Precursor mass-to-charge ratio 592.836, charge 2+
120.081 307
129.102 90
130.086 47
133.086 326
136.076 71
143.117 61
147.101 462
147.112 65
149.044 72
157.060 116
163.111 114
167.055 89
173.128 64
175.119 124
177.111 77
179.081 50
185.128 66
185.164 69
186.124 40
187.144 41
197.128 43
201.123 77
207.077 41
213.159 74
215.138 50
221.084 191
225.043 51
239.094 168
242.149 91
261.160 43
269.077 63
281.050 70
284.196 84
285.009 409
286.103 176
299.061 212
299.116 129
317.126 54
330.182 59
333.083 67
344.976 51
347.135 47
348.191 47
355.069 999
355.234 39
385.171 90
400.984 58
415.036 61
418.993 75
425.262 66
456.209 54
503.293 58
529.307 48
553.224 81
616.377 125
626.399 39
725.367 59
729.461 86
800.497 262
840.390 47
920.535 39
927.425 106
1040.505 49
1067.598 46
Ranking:
#1 (+42.01)-NEVAILQSLR | high, 85%
Intensity explained: 16% | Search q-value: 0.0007 | Precursor neutral mass: 1183.657 Da
Fragment ions:
120.081 307 none
129.102 90 none
130.086 47 none
133.086 326 none
136.076 71 none
143.117 61 none
147.101 462 none
147.112 65 none
149.044 72 none
157.060 116 b1
163.111 114 none
167.055 89 none
173.128 64 none
175.119 124 y1
177.111 77 none
179.081 50 none
185.128 66 none
185.164 69 none
186.124 40 none
187.144 41 none
197.128 43 none
201.123 77 none
207.077 41 none
213.159 74 none
215.138 50 none
221.084 191 none
225.043 51 none
239.094 168 none
242.149 91 none
261.160 43 none
269.077 63 b2-17
281.050 70 none
284.196 84 none
285.009 409 none
286.103 176 b2
299.061 212 none
299.116 129 none
317.126 54 none
330.182 59 none
333.083 67 none
344.976 51 none
347.135 47 none
348.191 47 none
355.069 999 none
355.234 39 none
385.171 90 b3
400.984 58 none
415.036 61 none
418.993 75 none
425.262 66 none
456.209 54 b4
503.293 58 y4
529.307 48 none
553.224 81 none
616.377 125 y5
626.399 39 none
725.367 59 none
729.461 86 y6
800.497 262 y7
840.390 47 none
920.535 39 none
927.425 106 none
1040.505 49 none
1067.598 46 none

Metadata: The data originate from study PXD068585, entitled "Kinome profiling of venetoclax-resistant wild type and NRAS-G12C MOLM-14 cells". The sample derives from Homo sapiens. Conditions of this sample: strain: MOLM-14; material: cells; genotype: NRAS G12C; extract: multiplexed kinase inhibitor bead enrichment. Digestion of the proteins employed trypsin. Acquisition details: instrument Q Exactive HF, fragmentation HCD.